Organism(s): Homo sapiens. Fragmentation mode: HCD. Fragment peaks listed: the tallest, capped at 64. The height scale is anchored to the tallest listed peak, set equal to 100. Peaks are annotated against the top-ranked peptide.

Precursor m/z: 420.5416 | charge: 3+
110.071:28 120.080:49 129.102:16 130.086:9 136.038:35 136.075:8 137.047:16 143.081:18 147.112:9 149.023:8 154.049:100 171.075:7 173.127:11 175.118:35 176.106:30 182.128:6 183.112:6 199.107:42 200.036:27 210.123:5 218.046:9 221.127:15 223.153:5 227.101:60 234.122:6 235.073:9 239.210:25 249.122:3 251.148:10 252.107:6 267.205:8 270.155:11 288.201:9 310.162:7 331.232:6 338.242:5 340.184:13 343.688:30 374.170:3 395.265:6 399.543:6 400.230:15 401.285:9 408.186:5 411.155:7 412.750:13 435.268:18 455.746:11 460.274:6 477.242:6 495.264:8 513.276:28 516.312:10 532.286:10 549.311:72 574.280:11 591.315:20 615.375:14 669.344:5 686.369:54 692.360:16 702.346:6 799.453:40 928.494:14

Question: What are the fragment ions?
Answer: 110.071 [imm H] | 120.080 [imm F] | 171.075 [b2-CH4SO] | 175.118 [y1] | 235.073 [b2] | 288.201 [y2] | 340.184 [internal PEL] | 343.688 [y5^2] | 400.230 [y6^2] | 435.268 [y3] | 455.746 [y7-H2O^2] | 477.242 [internal PELH] | 513.276 [y8^2] | 532.286 [y4-NH3] | 549.311 [y4] | 669.344 [y5-NH3] | 686.369 [y5] | 799.453 [y6] | 928.494 [y7]

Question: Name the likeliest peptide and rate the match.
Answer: SM(ox)PELHNFLR [very strong, 99%]